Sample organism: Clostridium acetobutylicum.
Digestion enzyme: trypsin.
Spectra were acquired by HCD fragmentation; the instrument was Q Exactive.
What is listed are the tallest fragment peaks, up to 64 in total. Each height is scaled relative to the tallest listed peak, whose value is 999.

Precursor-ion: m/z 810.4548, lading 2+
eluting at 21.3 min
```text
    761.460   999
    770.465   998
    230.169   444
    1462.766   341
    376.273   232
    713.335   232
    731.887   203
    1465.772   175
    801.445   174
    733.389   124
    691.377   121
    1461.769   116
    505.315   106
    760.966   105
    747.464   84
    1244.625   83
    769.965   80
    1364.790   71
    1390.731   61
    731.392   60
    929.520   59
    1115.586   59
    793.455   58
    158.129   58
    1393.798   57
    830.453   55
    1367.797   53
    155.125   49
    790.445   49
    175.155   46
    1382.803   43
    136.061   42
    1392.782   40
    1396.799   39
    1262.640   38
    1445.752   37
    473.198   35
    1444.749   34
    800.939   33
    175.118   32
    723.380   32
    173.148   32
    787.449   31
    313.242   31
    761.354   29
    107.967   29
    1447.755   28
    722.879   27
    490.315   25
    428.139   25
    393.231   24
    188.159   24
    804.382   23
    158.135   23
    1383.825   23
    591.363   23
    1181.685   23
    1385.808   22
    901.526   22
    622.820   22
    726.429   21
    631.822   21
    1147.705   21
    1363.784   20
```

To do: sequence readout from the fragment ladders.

With m/z 810.4548 and charge 2+, the precursor has a neutral mass of 1618.895 Da.

Start at 19.018 (water plus a proton) and follow the y series from the C-terminus:
y1 376.273: +357.255 = K(+229.16)
y2 505.315: +129.042 = E
y ion 691.377: +186.062 = a gap, perhaps W, or A + D, or E + G
y ion 790.445: +99.068 = V
y ion 1147.705: +357.260 = K(+229.16)
Interval from the last y ion to the full peptide (MH+): 472.20 = Y(+79.97) with the terminal +229.16

Beginning at a proton (1.007), read the b ions from the N-terminus:
b1 473.198: +472.191 = Y(+79.97) with the terminal +229.16
b2 830.453: +357.255 = K(+229.16)
b3 929.520: +99.067 = V
b ion 1115.586: +186.066 = a gap, perhaps W, or A + D, or E + G
b ion 1244.625: +129.039 = E
Last b -> MH+ - H2O (whole peptide): 357.27 = K(+229.16)

So far the sequence reads (tmt)-Y(ph)K(tmt)V[186.066 Da]EK(tmt), with masses in place of the unread parts.

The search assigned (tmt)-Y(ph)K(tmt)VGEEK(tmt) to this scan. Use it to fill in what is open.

- GE: calculated 186.064, observed 186.066
Calculated mass 1618.894 Da; observed 1618.895 Da.

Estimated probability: 98%
Fragment annotation: 761.460: parent-H3PO4 2+, 230.169: tag ion, 376.273: y1, 801.445: parent-H2O 2+, 691.377: y4, 505.315: y2, 1244.625: b6, 929.520: b3, 1115.586: b5, 830.453: b2, 790.445: y5, 473.198: b1, 901.526: a3, 622.820: b6 2+, 1147.705: y6